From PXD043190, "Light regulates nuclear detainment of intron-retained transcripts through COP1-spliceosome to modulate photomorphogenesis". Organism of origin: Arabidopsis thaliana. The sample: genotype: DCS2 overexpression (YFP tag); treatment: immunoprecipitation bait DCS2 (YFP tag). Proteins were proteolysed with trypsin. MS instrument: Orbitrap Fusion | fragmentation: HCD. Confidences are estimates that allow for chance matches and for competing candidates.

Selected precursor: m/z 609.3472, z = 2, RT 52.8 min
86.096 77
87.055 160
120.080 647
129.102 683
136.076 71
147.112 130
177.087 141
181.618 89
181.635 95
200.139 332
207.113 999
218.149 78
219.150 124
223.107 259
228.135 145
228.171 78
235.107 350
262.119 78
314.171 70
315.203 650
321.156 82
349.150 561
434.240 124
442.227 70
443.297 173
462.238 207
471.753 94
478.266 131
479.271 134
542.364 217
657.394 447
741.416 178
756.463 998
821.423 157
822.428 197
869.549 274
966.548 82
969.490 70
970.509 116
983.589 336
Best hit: SFNIVDVKPAK
Estimated confidence: 0.99
Close rivals: -
Calculated monoisotopic mass: 1216.6816 Da; Explained intensity: 80%; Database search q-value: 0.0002; Precursor neutral mass: 1216.680 Da; Peptide ends: one end was not made by the enzyme
Labelled peaks:
y1: 147.112
y2: 218.149
y3: 315.203
y4: 443.297
y5: 542.364
y6: 657.394
y7: 756.463
y8: 869.549
y9: 983.589
b2: 235.107
b3: 349.150
b4: 462.238
y1-H2O: 129.102
y2-H2O: 200.139
a2: 207.113
a3: 321.156
a4: 434.240
int(NI): 228.135
int(VK): 228.171
int(FN): 262.119
int(VDV): 314.171
int(NIVD): 442.227
Imm-L/I: 86.096
Imm-N: 87.055
Imm-F: 120.080